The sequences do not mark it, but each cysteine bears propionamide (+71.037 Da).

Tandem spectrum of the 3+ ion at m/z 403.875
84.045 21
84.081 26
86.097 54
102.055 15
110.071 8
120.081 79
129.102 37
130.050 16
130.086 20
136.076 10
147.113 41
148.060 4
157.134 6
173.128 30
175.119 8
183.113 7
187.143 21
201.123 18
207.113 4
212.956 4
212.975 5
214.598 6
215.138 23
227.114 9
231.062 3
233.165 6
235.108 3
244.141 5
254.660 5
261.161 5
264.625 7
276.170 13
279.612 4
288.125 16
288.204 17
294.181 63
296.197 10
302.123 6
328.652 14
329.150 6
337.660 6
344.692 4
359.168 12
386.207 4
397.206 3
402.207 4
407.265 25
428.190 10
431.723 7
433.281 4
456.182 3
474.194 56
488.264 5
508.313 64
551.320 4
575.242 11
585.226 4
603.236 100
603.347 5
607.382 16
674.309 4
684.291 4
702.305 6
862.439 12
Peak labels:
147.113 y1 +K
294.181 y2 +F
407.265 y3 +L
508.313 y4 +T
254.660 y4²⁺
607.382 y5 +V
244.141 b2 +SR
359.168 b3 +D
474.194 b4 +N(deam)
603.236 b5 +E
302.123 b5²⁺
702.305 b6 +V
129.102 y1-H2O
130.086 y1-NH3
276.170 y2-H2O
227.114 b2-NH3
456.182 b4-H2O
585.226 b5-H2O
684.291 b6-H2O
575.242 a5
674.309 a6
173.128 int. VT-CO
183.113 int. VT-H2O
187.143 int. TL-CO
201.123 int. VT
215.138 int. TL
231.062 int. DN(deam)
233.165 int. LF-CO
261.161 int. LF
84.045 imm. E-H2O
84.081 imm. K-NH3
86.097 imm. L/I
102.055 imm. E
120.081 imm. F
Suggested sequence: SRDN(deam)EVTLFK
Estimated confidence: confident
Modified residues: deamidation on N4; Calculated mass: 1208.6037 Da; Share of listed intensity explained: 79%; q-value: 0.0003; Species: Bos taurus; Residues the ladder does not order: S1-R2

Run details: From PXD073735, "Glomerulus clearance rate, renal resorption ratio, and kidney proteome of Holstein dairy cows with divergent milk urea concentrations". The sample was taken from Bos taurus. Proteolysis was carried out with trypsin. MS instrument: Q Exactive HF.